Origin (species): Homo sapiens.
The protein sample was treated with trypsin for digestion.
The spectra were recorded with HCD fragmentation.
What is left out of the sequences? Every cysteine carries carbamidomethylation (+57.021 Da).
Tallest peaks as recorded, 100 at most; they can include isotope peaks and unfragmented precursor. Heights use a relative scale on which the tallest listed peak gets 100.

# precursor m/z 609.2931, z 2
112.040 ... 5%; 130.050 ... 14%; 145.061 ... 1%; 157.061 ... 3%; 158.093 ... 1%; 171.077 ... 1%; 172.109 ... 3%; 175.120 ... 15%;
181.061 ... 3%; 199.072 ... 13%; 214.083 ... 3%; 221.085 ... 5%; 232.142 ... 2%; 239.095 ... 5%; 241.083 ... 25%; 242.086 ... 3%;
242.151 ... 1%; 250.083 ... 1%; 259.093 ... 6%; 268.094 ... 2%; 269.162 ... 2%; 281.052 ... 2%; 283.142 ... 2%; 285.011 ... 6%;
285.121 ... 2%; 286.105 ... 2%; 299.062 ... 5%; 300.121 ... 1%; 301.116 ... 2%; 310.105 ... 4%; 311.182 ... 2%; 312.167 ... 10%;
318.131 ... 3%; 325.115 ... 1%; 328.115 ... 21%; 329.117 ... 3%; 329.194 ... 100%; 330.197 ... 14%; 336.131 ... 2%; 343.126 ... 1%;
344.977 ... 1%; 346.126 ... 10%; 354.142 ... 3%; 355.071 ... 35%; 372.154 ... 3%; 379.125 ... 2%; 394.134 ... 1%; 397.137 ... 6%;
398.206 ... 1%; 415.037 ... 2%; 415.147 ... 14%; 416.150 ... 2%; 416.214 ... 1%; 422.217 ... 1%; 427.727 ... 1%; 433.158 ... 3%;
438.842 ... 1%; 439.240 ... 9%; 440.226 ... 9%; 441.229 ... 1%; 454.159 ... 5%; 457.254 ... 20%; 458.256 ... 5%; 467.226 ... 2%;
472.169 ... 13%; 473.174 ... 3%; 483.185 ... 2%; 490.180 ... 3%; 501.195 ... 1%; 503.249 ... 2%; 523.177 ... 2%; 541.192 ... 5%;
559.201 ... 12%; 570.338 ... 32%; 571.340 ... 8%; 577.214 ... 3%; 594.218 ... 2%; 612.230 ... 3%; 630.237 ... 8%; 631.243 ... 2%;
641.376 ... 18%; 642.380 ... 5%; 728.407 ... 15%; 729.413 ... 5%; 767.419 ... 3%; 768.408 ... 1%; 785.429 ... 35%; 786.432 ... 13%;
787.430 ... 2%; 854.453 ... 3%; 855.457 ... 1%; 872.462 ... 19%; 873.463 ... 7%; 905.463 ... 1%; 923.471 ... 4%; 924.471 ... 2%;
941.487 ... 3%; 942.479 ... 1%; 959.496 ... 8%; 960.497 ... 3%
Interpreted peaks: y(1) = 175.120, y(2) = 232.142, y(3) = 329.194, y(4) = 457.254, y(5) = 570.338, y(6) = 641.376, y(7) = 728.407, y(8) = 785.429, y(9) = 872.462, y(10) = 959.496, b(1) = 130.050, b(2) = 259.093, b(3) = 346.126, b(4) = 433.158, b(5) = 490.180, b(6) = 577.214, y(1)-NH3 = 158.093, y(3)-H2O = 311.182, y(3)-NH3 = 312.167, y(4)-H2O = 439.240, y(4)-NH3 = 440.226, y(8)-H2O = 767.419, y(8)-NH3 = 768.408, y(9)-H2O = 854.453, y(9)-H2O²⁺ = 427.727, y(10)-H2O = 941.487, b(2)-H2O = 241.083, b(3)-H2O = 328.115, b(4)-H2O = 415.147, b(5)-H2O = 472.169, b(6)-H2O = 559.201, b(7)-H2O = 630.237, a(3) = 318.131, internal-SG = 145.061, internal-LQ = 242.151, internal-QPG = 283.142, b(2)-H2O M+1 = 242.086, b(3)-H2O M+1 = 329.117, y(3) M+1 = 330.197, b(4)-H2O M+1 = 416.150, y(4)-NH3 M+1 = 441.229, y(4) M+1 = 458.256, b(5)-H2O M+1 = 473.174, y(5) M+1 = 571.340, b(7)-H2O M+1 = 631.243, y(6) M+1 = 642.380, y(7) M+1 = 729.413, y(8) M+1 = 786.432, y(8) M+2 = 787.430, y(9)-H2O M+1 = 855.457, y(9) M+1 = 873.463, y(10) M+1 = 960.497
Match: (+42.01)-SESSGSALQPGR, probability 99%
Modified residues: acetylation on the N-terminus
Calculated mass: 1216.5684 Da
Precursor mass error: +2.7 ppm
Cleavages seen: 11 of 11
Protein's organism: Homo sapiens
Precursor neutral mass: 1216.572 Da